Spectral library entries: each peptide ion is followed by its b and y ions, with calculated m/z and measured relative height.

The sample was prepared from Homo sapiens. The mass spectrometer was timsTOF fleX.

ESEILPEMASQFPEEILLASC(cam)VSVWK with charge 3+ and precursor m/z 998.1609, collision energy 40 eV
333.192,53 "y2"
432.261,62 "y3"
459.209,32 "b4"
519.293,41 "y4"
572.293,49 "b5"
778.392,25 "y6"
815.929,55 "y14^2+"
865.424,53 "y7"
936.461,75 "y8"
1000.466,56 "b9"
1049.545,25 "y9"
1098.047,100 "y19^2+"
1162.629,19 "y10"
1211.095,84 "y21^2+"
1267.637,47 "y22^2+"
1362.625,60 "b12"

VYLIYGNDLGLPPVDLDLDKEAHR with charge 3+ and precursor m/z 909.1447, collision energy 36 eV
263.139,47 "b2"
376.223,33 "b3"
383.215,39 "y3"
489.307,85 "b4"
512.258,31 "y4"
548.791,42 "y9^2+"
606.304,17 "y10^2+"
640.353,16 "y5"
652.370,69 "b5"
704.365,20 "y12^2+"
709.392,22 "b6"
752.891,100 "y13^2+"
755.379,37 "y6"
809.433,21 "y14^2+"
823.435,22 "b7"
837.944,50 "y15^2+"
894.486,34 "y16^2+"
938.462,44 "b8"
952.000,40 "y17^2+"
983.490,22 "y8"
1009.021,57 "y18^2+"
1037.532,47 "y19^2+"
1051.546,27 "b9"
1096.575,4 "y9"
1119.063,95 "y20^2+"
1175.605,60 "y21^2+"
1211.601,31 "y10"
1221.651,26 "b11"
1232.148,42 "y22^2+"

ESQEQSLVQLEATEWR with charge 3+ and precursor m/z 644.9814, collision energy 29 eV
361.198,18 "y2"
452.730,24 "y7^2+"
474.183,13 "b4"
490.241,17 "y3"
516.759,24 "y8^2+"
566.293,20 "y9^2+"
591.289,35 "y4"
602.242,16 "b5"
662.326,29 "y5"
689.274,18 "b6"
791.368,100 "y6"
802.358,21 "b7"
901.426,18 "b8"
902.447,3 "y15^2+"
904.452,14 "y7"
1029.485,15 "b9"
1032.511,18 "y8"
1131.579,19 "y9"
1142.569,10 "b10"

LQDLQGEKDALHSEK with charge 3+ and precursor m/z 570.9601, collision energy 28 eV
242.150,35 "b2"
357.177,26 "b3"
363.187,29 "y3"
400.201,47 "y7^2+"
464.248,41 "y8^2+"
500.246,32 "y4"
557.280,35 "y10^2+"
613.330,17 "y5"
621.310,53 "y11^2+"
674.846,37 "b12^2+"
677.852,72 "y12^2+"
684.367,32 "y6"
718.362,8 "b13^2+"
735.365,79 "y13^2+"
782.884,31 "b14^2+"
799.394,100 "y7"
1098.543,20 "b10"
1113.553,17 "y10"
1211.627,5 "b11"

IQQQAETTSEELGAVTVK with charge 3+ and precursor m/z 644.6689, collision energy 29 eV
242.150,28 "b2"
246.181,43 "y2"
347.229,34 "y3"
370.208,57 "b3"
446.297,49 "y4"
498.267,54 "b4"
517.334,38 "y5"
567.306,27 "y11^2+"
569.304,46 "b5"
574.356,92 "y6"
617.830,33 "y12^2+"
687.440,51 "y7"
698.347,100 "b6"
717.870,35 "y14^2+"
799.394,20 "b7"
816.483,50 "y8"
900.442,11 "b8"
945.525,35 "y9"
987.474,22 "b9"
1032.557,38 "y10"
1116.517,6 "b10"
1133.605,26 "y11"
1245.559,12 "b11"
1363.695,23 "y13"

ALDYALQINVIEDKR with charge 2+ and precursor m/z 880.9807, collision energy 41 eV
303.214,59 "y2"
463.219,22 "b4"
534.256,66 "b5"
647.340,66 "b6"
660.367,28 "y5"
759.436,62 "y6"
775.398,81 "b7"
873.479,70 "y7"
888.483,89 "b8"
986.563,100 "y8"
1101.594,20 "b10"
1114.621,54 "y9"
1227.706,10 "y10"
1298.743,49 "y11"
1461.806,12 "y12"
1586.842,45 "b14"

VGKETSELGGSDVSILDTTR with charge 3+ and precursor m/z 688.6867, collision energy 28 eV
492.241,58 "y4"
515.282,45 "b5"
605.325,74 "y5"
610.810,64 "y12^2+"
630.309,100 "b13^2+"
673.825,51 "b14^2+"
718.409,66 "y6"
730.367,27 "b15^2+"
731.357,50 "b7"
786.909,20 "b16^2+"
805.441,52 "y7"
844.423,77 "b17^2+"
904.510,51 "y8"
1019.537,40 "y9"
1045.516,42 "b11"
1220.612,50 "y12"
1259.611,39 "b13"
1346.643,27 "b14"